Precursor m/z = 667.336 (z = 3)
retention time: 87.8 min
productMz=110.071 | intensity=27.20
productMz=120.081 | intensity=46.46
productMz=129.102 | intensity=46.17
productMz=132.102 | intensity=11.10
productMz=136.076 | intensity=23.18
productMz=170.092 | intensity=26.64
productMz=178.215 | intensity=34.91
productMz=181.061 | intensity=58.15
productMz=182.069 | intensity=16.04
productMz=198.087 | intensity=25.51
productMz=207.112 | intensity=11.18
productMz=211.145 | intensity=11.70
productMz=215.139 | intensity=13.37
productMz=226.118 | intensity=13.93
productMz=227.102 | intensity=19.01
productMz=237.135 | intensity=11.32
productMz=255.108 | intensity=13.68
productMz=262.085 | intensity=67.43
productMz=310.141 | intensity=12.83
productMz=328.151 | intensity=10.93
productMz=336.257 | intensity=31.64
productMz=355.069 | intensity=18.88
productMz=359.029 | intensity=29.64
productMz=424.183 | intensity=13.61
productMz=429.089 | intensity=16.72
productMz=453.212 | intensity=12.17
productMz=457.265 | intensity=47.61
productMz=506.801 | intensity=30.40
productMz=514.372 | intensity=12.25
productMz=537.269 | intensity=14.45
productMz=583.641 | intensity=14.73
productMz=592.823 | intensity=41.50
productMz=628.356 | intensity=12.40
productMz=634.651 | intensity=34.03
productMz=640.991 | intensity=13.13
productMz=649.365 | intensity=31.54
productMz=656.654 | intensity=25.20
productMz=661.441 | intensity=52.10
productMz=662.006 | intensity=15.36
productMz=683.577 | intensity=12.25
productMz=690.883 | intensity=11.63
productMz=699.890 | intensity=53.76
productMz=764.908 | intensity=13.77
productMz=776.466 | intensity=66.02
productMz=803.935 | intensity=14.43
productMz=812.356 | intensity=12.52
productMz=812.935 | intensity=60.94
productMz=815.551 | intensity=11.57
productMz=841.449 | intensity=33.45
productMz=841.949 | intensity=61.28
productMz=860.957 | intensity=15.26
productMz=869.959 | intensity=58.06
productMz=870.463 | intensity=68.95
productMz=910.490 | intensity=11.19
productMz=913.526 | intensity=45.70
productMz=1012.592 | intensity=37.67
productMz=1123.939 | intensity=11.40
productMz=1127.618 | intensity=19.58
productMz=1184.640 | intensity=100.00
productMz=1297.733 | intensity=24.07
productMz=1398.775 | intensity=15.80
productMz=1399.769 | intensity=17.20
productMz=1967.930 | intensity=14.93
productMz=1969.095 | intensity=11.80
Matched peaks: 132.102 y1 +L, 514.372 y4 +LLR, 661.441 y5 +F, 776.466 y6 +D, 913.526 y7 +H, 457.265 y7++, 1012.592 y8 +V, 506.801 y8++, 1127.618 y9 +D, 1184.640 y10 +G, 592.823 y10++, 1297.733 y11 +L, 649.365 y11++, 1398.775 y12 +T, 699.890 y12++, 812.935 y14++ +PE, 841.449 y15++ +G, 869.959 y16++ +G, 262.085 b2 +NM(ox), 690.883 y12-H2O++, 803.935 y14-H2O++, 860.957 y16-H2O++, 198.087 b2-CH4SO, 255.108 b3-CH4SO, 215.139 int TL, 227.102 int PE, 237.135 int VH, 310.141 int PET-H2O, 328.151 int PET, 110.071 imm(H), 120.081 imm(F), 841.949 y15++ isotope, 870.463 y16++ isotope, 1399.769 y12 isotope
Match: NM(ox)GGPETLGDVHDFLLRL (confidence 99%)
Modified residues: oxidation on M2; Explained intensity: 67%; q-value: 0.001; Neutral mass: 1998.986 Da; Order taken from the database: N1-M2, P5-E6, L15-R17

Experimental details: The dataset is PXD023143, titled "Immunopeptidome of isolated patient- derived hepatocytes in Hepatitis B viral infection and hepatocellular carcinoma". The sample analysed here came from Homo sapiens. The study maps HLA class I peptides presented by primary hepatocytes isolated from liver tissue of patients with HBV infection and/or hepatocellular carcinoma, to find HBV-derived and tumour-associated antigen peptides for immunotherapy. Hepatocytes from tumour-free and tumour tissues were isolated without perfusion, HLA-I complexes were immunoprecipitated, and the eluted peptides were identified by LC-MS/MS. The sample: extract: HLA-I bound peptides (immunoprecipitation). Enzyme: none (no digestion step). The mass spectrometer used was Orbitrap Fusion Lumos, with HCD as the fragmentation method.